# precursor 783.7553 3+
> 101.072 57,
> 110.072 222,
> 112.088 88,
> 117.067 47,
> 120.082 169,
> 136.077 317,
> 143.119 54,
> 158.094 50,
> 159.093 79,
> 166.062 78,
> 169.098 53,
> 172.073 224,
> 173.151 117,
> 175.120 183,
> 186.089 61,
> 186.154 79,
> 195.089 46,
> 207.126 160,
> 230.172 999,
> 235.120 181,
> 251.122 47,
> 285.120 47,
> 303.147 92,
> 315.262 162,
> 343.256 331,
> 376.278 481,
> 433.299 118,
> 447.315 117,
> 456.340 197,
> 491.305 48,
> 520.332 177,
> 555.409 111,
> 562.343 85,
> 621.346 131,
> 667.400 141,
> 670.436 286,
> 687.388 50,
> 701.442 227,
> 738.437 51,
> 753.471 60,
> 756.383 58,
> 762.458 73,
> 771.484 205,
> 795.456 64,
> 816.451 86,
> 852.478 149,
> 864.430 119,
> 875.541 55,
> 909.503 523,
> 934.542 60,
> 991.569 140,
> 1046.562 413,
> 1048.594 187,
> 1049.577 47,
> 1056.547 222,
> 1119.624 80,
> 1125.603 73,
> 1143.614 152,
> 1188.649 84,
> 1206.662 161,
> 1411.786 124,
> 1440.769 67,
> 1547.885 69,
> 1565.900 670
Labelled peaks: 376.278 y(1) +K[TMT6plex], 433.299 y(2) +G, 520.332 y(3) +S, 667.400 y(4) +F, 738.437 y(5) +A, 795.456 y(6) +G, 852.478 y(7) +G, 909.503 y(8) +G, 1046.562 y(9) +H, 1143.614 y(10) +P, 343.256 b(1) +[TMT6plex]-I, 456.340 b(2) +I, 555.409 b(3) +V, 670.436 b(4) +D, 771.484 b(5) +T, 934.542 b(6) +Y, 991.569 b(7) +G, 1048.594 b(8) +G, 1119.624 b(9) +A, 1206.662 b(10) +S, 1440.769 b(12) +PH, 1125.603 y(10)-H2O, 753.471 b(5)-H2O, 1188.649 b(10)-H2O, 315.262 a(1), 172.073 internal GGG, 186.089 internal GGA, 195.089 internal HG, 207.126 internal PH-CO, 235.120 internal PH, 110.072 imm H, 120.082 imm F, 136.077 imm Y, 230.172 cleaved tag
Putative IDs: {"[TMT6plex]-IIVDTYGGASPHGGGAFSGK[TMT6plex]": "99%"}
Modified residues: a TMT 6/10/11-plex tag on the N-terminus and a TMT 6/10/11-plex tag on K20; Matched intensity: 68%; Cleavages seen: 19 of 19; From protein: S-adenosylmethionine synthase (metK, Q0KF39); Neutral mass: 2348.244 Da

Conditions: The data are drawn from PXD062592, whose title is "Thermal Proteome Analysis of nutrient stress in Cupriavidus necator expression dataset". The specimen is from Cupriavidus necator H16. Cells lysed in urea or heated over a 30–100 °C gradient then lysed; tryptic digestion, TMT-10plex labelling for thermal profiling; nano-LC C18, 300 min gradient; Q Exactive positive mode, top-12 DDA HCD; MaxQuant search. The sample: strain: H16; material: cells. Protein cleavage by trypsin. What were the spectra measured on? Q Exactive. Multiply charged fragments may be listed at their singly charged m/z, since the data were charge-deconvoluted.